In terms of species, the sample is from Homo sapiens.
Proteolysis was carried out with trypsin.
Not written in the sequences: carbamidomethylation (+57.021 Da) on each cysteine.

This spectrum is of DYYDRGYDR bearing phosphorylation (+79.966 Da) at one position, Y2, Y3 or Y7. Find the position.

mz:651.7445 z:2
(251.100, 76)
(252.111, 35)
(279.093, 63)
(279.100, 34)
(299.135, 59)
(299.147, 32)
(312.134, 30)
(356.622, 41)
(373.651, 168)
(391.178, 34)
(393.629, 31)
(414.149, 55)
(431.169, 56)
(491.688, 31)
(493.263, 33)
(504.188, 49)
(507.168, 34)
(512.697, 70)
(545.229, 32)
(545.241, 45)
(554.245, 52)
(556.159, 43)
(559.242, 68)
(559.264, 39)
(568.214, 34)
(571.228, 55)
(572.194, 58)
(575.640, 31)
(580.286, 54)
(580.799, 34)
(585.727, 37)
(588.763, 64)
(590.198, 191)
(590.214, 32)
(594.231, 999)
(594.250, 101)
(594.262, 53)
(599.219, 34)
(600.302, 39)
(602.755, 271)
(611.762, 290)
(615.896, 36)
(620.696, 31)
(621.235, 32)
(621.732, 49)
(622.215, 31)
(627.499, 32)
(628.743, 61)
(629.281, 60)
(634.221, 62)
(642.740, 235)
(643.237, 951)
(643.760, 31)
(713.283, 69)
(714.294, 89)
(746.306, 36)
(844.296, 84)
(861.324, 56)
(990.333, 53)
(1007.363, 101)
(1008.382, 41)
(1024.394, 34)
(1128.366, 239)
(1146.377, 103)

The signal assigned to y5^2 at 373.651, y4 at 590.198 and b5 at 713.283 is compatible with Y7 and not with Y3. The site that agrees with y5^2 at 373.651, y7^2 at 512.697 and y4 at 590.198 is Y7 and not Y2. The residue carrying it is Y7: DYYDRGY[+79.9663]DR.

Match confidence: confident, 99%
Explained peaks: a2 = 251.100, b2 = 279.100, y5^2 = 373.651, y6^2 = 431.169, y7-17^2 = 504.188, b7^2 = 507.168, y7^2 = 512.697, y4-18 = 572.194, y8-17^2 = 585.727, y4 = 590.198, y8^2 = 594.231, prec-98^2 = 602.755, prec-18^2 = 642.740, prec-17^2 = 643.237, b5 = 713.283, y5 = 746.306, y6-17 = 844.296, y6 = 861.324, y7-17 = 1007.363, y7 = 1024.394, b8 = 1128.366